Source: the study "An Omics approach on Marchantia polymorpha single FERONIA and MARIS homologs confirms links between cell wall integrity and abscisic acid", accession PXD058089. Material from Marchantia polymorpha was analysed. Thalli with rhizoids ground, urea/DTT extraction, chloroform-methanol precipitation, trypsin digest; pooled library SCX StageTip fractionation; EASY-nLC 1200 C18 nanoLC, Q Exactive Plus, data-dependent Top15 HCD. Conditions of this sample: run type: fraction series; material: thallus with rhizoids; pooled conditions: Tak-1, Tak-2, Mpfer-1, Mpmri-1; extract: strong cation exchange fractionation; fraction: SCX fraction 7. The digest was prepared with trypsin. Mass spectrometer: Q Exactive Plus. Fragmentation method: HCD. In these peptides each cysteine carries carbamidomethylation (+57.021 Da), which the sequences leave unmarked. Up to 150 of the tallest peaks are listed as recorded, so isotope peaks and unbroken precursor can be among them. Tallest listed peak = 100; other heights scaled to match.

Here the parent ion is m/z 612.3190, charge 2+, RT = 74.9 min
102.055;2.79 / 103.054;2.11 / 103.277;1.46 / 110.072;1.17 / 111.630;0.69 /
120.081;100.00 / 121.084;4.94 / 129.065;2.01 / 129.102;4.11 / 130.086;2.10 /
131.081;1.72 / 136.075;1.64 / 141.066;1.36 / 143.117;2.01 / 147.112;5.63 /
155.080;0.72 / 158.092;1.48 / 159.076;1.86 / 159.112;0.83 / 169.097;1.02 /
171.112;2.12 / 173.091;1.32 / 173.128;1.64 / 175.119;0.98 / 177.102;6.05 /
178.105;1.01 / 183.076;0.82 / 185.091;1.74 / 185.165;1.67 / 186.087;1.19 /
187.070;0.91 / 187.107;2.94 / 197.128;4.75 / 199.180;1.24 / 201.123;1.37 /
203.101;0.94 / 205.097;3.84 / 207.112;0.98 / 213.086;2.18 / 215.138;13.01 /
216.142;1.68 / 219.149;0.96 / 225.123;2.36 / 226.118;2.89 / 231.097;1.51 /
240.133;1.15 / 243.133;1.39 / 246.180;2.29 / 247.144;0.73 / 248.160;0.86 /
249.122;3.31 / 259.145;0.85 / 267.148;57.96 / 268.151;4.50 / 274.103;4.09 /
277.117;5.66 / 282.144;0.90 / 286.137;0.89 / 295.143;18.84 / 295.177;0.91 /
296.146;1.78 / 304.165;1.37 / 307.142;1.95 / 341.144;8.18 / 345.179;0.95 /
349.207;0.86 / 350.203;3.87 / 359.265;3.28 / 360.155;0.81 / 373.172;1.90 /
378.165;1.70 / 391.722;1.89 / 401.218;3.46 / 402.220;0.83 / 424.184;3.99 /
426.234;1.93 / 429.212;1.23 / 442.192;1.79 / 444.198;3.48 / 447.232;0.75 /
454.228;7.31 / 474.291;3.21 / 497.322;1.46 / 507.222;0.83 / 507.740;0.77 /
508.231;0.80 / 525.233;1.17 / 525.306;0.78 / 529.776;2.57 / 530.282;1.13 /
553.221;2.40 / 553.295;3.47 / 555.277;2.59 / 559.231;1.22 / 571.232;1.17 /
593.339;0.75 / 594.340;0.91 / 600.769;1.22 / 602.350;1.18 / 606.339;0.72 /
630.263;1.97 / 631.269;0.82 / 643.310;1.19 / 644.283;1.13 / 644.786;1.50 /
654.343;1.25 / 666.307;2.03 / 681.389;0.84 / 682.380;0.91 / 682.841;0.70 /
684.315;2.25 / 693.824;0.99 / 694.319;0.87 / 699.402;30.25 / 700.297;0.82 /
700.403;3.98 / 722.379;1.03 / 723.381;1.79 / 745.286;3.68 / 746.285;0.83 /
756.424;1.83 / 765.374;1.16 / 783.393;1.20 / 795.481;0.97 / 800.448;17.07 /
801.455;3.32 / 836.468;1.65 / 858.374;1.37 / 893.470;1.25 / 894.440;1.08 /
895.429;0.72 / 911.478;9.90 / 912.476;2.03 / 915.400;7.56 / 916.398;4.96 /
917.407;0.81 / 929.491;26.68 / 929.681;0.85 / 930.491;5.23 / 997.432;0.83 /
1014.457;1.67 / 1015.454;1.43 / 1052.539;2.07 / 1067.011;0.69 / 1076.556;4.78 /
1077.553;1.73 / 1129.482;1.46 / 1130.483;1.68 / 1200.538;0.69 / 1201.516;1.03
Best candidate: FFETPQDIVK, probability 0.99
Modifications: none | Molecular formula: C58H86N12O17 | Monoisotopic mass: 1222.6234 Da | Intensity explained: 68% | Protein: 30S ribosomal protein S21, chloroplastic (Mp_4g21580, A0AAF6BCC3) | Residues: 127-136 | Taxon: Marchantia polymorpha | Residues the ladder does not order: none
Peak labels: 102.055 = imm. E, 120.081 = imm. F, 121.084 = imm. F isotope, 129.102 = y1-H2O, 130.086 = y1-NH3, 147.112 = y1, 203.101 = int(ET-CO), 213.086 = int(ET-H2O), 226.118 = int(PQ), 231.097 = int(ET), 246.180 = y2, 249.122 = int(FE-CO), 267.148 = a2, 268.151 = a2 isotope, 277.117 = int(FE), 295.143 = b2, 296.146 = b2 isotope, 341.144 = int(PQD), 350.203 = y6++, 359.265 = y3, 360.155 = int(FET-H2O), 378.165 = int(FET), 391.722 = y7-H2O++, 424.184 = b3, 442.192 = int(TPQD), 454.228 = int(PQDI), 474.291 = y4, 507.222 = b4-H2O, 525.233 = b4, 529.776 = y9-H2O++, 530.282 = y9-H2O++ isotope, 553.295 = int(PQDIV), 602.350 = y5, 681.389 = y6-H2O, 682.380 = y6-NH3, 699.402 = y6, 700.403 = y6 isotope, 800.448 = y7, 801.455 = y7 isotope, 911.478 = y8-H2O, 912.476 = y8-H2O isotope, 929.491 = y8, 930.491 = y8 isotope, 1076.556 = y9, 1077.553 = y9 isotope
Probable co-eluting peptide: EIGFVSADVGLDADHCK, 3+, precursor 611.62. Ions: 243.133 = b2, 307.142 = y2, 444.198 = y3, 559.231 = y4, 630.263 = y5, 745.286 = y6, 858.374 = y7, 915.400 = y8